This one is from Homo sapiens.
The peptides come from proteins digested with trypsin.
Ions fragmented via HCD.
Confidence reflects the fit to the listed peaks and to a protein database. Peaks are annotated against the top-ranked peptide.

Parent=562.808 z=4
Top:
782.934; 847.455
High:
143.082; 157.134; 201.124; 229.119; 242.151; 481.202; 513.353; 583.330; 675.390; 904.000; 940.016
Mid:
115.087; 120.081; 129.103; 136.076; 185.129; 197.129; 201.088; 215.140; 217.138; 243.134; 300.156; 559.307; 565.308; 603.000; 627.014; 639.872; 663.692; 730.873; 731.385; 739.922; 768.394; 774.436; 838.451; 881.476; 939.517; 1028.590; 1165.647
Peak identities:
115.087,a_2
129.103,y_1-H2O
143.082,b_2
157.134,internal-AL-CO
185.129,internal-AL
201.088,internal-EA
201.124,internal-VE-CO
215.140,internal-LQ(+0.98)-CO
229.119,internal-VE
242.151,b_3
243.134,internal-LQ(+0.98)
300.156,internal-AVE
513.353,y_4
565.308,y_15 3+
583.330,y_10 2+
603.000,y_16 3+
639.872,y_11 2+
675.390,y_12 2+
782.934,y_14 2+
838.451,y_15-H2O 2+
847.455,y_15 2+
904.000,y_16 2+
939.517,y_17 2+
940.016,y_17 2+ isotope
1028.590,y_9
1165.647,y_10
Best candidate: AAVEALQ(+0.98)SQALHATSQQPLRK, good
Modified residues: deamidation on Q7
Elemental formula: C96H162N30O32
Theoretical neutral mass: 2247.1971 Da
Intensity explained: 76%
Cleavages seen: 11 of 20
Organism: Homo sapiens
Neutral mass: 2247.203 Da
Order not fixed by the main ion series: S8-Q9, A13-Q17, P18-K21